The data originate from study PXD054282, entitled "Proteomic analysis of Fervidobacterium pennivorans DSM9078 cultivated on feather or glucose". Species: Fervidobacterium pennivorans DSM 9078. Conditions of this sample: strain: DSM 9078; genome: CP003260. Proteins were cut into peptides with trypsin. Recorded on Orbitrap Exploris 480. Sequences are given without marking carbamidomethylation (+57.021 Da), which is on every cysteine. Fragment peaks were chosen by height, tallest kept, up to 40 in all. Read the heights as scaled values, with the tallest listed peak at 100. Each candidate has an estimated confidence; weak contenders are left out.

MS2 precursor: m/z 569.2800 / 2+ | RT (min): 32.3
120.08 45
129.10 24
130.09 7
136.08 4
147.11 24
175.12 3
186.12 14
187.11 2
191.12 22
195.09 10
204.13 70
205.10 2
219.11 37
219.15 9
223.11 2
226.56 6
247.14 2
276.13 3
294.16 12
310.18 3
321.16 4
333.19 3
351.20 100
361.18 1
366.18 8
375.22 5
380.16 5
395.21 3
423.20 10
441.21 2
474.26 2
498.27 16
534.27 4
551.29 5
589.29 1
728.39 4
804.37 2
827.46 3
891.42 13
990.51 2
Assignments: immonium F 120.08; y1 175.12; a2 219.15; b2 247.14; y3 361.18; y4 474.26; y5 589.29; y7 804.37; y8 891.42
Best candidate: FVSSQDIADR
Estimated confidence: very likely
Modifications: none
Formula: C48H76N14O18
Theoretical neutral mass: 1136.5462 Da
Precursor mass error: -0.7 ppm
Intensity explained: 16%
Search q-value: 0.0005
Organism: Fervidobacterium pennivorans
Order not shown by the fragments: F1-V2, S4-Q5, A8-D9